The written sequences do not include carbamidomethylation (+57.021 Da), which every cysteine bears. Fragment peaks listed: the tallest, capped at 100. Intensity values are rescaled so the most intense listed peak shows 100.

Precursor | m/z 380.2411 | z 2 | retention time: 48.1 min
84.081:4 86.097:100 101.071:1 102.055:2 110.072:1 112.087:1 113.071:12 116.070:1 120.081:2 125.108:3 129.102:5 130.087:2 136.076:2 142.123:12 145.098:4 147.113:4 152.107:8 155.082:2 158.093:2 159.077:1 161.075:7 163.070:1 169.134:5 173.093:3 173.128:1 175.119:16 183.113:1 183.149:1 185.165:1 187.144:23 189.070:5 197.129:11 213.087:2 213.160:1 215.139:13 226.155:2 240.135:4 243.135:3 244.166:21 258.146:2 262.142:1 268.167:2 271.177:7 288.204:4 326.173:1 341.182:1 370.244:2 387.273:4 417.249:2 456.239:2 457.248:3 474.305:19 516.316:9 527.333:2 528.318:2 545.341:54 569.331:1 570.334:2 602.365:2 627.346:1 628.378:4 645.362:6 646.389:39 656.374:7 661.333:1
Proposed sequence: LTASVLR, fairly high; else LTASVIR, very low
Mass alone cannot separate the I and L versions.
PTMs: none | Formula: C33H62N10O10 | Error: +3.4 ppm | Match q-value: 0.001 | Observed mass: 758.468 Da | Residues the ladder does not order: none
Ion assignments under the best match: [(86.097, "L/I immonium"), (112.087, "R-NH3 immonium"), (145.098, "internal TA-CO"), (155.082, "internal TA-H2O"), (158.093, "y1-NH3"), (159.077, "internal AS"), (173.093, "internal TA"), (175.119, "y1"), (185.165, "internal VL-CO"), (187.144, "a2"), (197.129, "b2-H2O"), (213.160, "internal VL"), (215.139, "b2"), (240.135, "internal ASV-H2O"), (258.146, "internal ASV"), (268.167, "b3-H2O"), (271.177, "y2-NH3"), (288.204, "y2"), (370.244, "y3-NH3"), (387.273, "y3"), (474.305, "y4"), (527.333, "y5-H2O"), (528.318, "y5-NH3"), (545.341, "y5"), (628.378, "y6-H2O"), (646.389, "y6")]

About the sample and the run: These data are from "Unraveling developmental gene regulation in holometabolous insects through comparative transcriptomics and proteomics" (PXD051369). Taxon: Bombyx mori. Proteolysis was carried out with trypsin. Acquired on Orbitrap Exploris 480 with HCD.